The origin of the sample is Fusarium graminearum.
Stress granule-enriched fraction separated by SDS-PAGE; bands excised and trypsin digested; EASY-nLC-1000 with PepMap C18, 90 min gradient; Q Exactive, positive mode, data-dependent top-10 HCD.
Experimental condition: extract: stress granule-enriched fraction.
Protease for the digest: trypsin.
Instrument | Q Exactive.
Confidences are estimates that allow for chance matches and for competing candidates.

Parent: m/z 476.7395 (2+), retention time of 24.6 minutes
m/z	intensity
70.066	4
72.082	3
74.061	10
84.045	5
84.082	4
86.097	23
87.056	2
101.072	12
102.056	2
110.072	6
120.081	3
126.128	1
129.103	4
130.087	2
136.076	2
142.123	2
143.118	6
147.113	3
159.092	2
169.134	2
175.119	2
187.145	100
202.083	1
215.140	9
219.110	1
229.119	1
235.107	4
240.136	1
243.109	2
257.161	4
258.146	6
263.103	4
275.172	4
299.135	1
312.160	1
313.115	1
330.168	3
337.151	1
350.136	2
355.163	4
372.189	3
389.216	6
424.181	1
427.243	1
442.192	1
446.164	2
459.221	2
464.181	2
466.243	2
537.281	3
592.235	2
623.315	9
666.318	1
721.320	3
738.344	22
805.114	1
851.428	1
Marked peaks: {"y1": 147.113, "y2": 275.172, "y3": 389.216, "y5": 623.315, "y5 2+": 312.160, "y6": 738.344, "y7": 851.428, "b2": 215.140, "b3": 330.168, "y1-H2O": 129.103, "y1-NH3": 130.087, "y2-H2O": 257.161, "y2-NH3": 258.146, "y3-NH3": 372.189, "y6-NH3": 721.320, "b4-H2O": 459.221, "a1": 74.061, "a2": 187.145, "int. SN": 202.083, "int. LD": 229.119, "int. FS": 235.107, "int. NQ": 243.109, "int. DF": 263.103, "int. DFS": 350.136, "int. DFSN": 464.181, "Imm-Q-NH3": 84.045, "Imm-K-NH3": 84.082, "Imm-L/I": 86.097, "Imm-N": 87.056, "Imm-Q": 101.072, "Imm-F": 120.081}
Peptide call: TLDFSNQK
Confidence: 99%
Alternatives: none in contention
Modifications: none | Elemental formula: C41H65N11O15 | Calculated mass: 951.4662 Da | Error: -1.8 ppm | Backbone bonds with an ion: 6 of 7 | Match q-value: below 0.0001 | Protein match: Methyltransferase (FUG_LOCUS145335, A0A4E9D7L3) | Position in protein: 264-271